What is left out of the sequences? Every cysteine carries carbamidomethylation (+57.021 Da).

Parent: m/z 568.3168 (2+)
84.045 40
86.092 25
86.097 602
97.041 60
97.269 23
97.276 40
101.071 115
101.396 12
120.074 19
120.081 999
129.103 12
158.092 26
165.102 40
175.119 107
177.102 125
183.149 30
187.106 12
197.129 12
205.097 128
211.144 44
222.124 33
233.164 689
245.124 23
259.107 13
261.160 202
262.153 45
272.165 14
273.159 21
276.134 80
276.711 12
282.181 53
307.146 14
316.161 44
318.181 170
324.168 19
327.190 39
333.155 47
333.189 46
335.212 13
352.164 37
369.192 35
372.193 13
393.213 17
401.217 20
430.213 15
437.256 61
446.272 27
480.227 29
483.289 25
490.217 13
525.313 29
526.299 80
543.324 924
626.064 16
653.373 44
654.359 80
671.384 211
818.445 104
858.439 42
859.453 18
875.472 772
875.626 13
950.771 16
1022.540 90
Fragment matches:
ion	m/z
y1 +R	175.119
y2 +S	262.153
y3 +A	333.189
y4 +L	446.272
y5 +P	543.324
y5^2+	272.165
y6 +Q	671.384
y7 +F	818.445
y8 +G	875.472
y9 +F	1022.540
b2 +LF	261.160
b3 +G	318.181
y1-NH3	158.092
y2-NH3	245.124
y3-NH3	316.161
y5-H2O	525.313
y5-NH3	526.299
y6-H2O	653.373
y6-NH3	654.359
y6-H2O^2+	327.190
y7-NH3^2+	401.217
y8-NH3	858.439
a2	233.164
int(FG-CO)	177.102
int(PL-CO)	183.149
int(FG)	205.097
int(PL)	211.144
int(FQ)	276.134
int(PLA)	282.181
int(GFQ)	333.155
int(FGF)	352.164
int(FGFQ)	480.227
immonium Q-NH3	84.045
immonium L/I	86.097
immonium Q	101.071
immonium F	120.081
Matches:
1. LFGFQPLASR (very strong, 99%)
Mods: none
Monoisotopic mass: 1134.6186 Da
Error: +0.4 ppm
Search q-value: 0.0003
Protein's organism: Homo sapiens
Neutral mass: 1134.619 Da
Residues whose order the peaks leave open: none

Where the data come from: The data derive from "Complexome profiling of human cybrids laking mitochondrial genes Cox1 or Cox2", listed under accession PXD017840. Derived from Homo sapiens. Conditions of this sample: run type: fraction series; strain: 143B osteosarcoma-derived cybrid; genotype: lacking mitochondrial MT-CO2 (Cox2); extract: blue-native gel slice, in-gel tryptic digest; fraction: 32. Digest: trypsin. Instrument used: Q Exactive. Fragmentation used: HCD.